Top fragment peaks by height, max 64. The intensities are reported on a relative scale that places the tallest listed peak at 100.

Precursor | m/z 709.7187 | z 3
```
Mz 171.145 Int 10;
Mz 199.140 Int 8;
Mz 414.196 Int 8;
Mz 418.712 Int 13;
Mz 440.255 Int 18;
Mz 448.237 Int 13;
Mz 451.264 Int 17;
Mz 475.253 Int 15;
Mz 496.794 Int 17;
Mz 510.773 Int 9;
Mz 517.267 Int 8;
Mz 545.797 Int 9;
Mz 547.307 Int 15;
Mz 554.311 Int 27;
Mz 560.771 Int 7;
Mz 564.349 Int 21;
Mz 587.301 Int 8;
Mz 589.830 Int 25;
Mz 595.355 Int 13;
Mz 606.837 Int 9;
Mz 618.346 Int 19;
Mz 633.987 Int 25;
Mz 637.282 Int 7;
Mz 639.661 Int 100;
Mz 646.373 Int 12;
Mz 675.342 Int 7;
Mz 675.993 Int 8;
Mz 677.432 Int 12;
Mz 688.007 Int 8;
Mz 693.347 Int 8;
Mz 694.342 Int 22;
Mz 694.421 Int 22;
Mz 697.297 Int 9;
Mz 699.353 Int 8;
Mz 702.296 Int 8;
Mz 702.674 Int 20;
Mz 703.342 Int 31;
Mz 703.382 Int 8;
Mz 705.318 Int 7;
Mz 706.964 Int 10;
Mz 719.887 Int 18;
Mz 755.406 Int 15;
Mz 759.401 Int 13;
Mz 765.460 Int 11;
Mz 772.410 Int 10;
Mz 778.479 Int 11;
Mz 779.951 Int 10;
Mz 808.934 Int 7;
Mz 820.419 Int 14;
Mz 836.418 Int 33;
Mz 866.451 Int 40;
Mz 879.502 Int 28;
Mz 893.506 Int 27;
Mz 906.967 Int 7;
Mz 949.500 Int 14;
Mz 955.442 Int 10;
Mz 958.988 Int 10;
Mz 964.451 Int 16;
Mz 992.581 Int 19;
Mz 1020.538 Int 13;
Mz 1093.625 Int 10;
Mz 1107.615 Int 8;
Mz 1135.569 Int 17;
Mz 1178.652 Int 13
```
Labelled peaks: [(836.418, "y8"), (879.502, "b8"), (554.311, "b10^2"), (589.830, "b11^2"), (694.421, "b6"), (618.346, "y6"), (992.581, "b9"), (440.255, "b8^2"), (719.887, "b13^2"), (1135.569, "y11"), (496.794, "b9^2"), (547.307, "y5"), (475.253, "y9^2"), (755.406, "b14^2"), (949.500, "y9"), (1020.538, "y10"), (418.712, "y8^2"), (448.237, "y4"), (1178.652, "b11"), (595.355, "b5"), (646.373, "b12^2"), (765.460, "b7"), (510.773, "y10^2"), (545.797, "b10-NH3^2"), (1107.615, "b10"), (414.196, "internal ANLD")]
Ranked matches:
  VRPELVANLDALM(+15.99)AAVETAK (confidence 99%)
Modified residues: oxidation on M13
Formula: C92H159N25O30S
Cleavages seen: 12 of 19
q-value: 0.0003
Protein match: Phage particle protein (gp48, A9J7E5)
Stretches of unproven order: V1-L5, E17-K20

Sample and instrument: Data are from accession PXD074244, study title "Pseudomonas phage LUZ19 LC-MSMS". The sample is from Pseudomonas phage LUZ19. Proteins were subjected to digestion with trypsin. Recorded on impact II.